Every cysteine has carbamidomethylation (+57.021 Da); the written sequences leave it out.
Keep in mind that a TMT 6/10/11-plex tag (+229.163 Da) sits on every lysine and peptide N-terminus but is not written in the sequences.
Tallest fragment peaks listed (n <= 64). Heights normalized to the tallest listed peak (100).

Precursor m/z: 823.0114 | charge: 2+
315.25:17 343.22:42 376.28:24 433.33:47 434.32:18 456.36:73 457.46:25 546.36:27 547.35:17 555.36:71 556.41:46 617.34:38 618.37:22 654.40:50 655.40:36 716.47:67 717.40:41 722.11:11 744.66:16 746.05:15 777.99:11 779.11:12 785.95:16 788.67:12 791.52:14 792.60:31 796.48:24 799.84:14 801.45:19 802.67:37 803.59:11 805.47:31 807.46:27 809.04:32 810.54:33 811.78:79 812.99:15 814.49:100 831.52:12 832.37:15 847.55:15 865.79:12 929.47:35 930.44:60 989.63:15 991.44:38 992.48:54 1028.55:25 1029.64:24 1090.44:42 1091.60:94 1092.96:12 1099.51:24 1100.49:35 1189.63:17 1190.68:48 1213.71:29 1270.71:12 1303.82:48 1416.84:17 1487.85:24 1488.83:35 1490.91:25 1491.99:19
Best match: LLVVCDVALGK - 99%
Modified residues: only the fixed ones
Calculated monoisotopic mass: 1644.0050 Da
Mass error: +2.0 ppm
Cleavages seen: 10 of 10
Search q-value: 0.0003
Neutral mass: 1644.008 Da
Order taken from the database: none
Peak annotations: 456.36 (b2), 555.36 (b3), 716.47 (y5), 654.40 (b4), 433.33 (y2), 1090.44 (y8), 343.22 (b1), 617.34 (y4), 991.44 (y7), 929.47 (b6), 546.36 (y3), 457.46 (b2 13C), 1028.55 (b7), 1099.51 (b8), 796.48 (b5-18), 376.28 (y1), 434.32 (y2 13C), 1189.63 (y9), 315.25 (a1), 831.52 (y6)

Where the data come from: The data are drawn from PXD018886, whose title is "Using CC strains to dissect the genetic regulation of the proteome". Species sampled: Mus musculus. Conditions of this sample: material: liver; strain: Collaborative Cross inbred strains (mixed); mixed: 10 Collaborative Cross mice of both sexes plus pooled reference channel. Proteins were digested with trypsin. Which instrument and fragmentation? Orbitrap Fusion Lumos and CID. Expect fragment mass errors of up to 0.5 m/z.